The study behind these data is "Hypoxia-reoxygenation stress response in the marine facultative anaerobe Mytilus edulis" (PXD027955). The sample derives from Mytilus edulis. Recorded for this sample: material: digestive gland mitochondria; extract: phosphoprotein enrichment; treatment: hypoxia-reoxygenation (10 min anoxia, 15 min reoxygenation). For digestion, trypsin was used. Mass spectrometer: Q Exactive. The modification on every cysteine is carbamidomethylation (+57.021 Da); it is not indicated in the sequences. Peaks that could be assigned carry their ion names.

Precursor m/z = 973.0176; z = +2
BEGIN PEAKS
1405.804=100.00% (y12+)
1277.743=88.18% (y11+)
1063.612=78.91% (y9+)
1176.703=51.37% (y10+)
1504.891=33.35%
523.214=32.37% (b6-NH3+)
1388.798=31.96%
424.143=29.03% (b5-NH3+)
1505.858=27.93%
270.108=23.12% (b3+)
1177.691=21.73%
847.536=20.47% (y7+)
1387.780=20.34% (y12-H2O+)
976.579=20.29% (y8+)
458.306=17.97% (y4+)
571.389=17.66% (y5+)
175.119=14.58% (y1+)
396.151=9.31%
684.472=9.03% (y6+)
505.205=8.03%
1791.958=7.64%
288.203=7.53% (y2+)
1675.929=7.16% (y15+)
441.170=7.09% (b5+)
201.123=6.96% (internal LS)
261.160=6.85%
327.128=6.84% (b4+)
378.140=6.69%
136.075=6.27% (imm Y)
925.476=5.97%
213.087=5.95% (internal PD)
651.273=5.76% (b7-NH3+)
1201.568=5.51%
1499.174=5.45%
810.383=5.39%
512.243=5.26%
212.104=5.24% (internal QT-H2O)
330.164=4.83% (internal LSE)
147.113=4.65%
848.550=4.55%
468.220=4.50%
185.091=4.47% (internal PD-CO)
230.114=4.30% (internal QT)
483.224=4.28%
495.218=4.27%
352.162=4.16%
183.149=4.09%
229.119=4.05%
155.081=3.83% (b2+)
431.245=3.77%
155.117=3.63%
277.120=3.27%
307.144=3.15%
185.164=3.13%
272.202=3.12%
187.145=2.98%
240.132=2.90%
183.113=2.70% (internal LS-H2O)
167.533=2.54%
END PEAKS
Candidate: GPDGNVQTLSEYILGIIR [90%]
Modified residues: none; Formula: C86H141N23O28; Bond coverage: 15 of 17; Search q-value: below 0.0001; From protein: Uncharacterized protein (MEDL_64116, A0A8S3V7I6); Position in protein: 60-77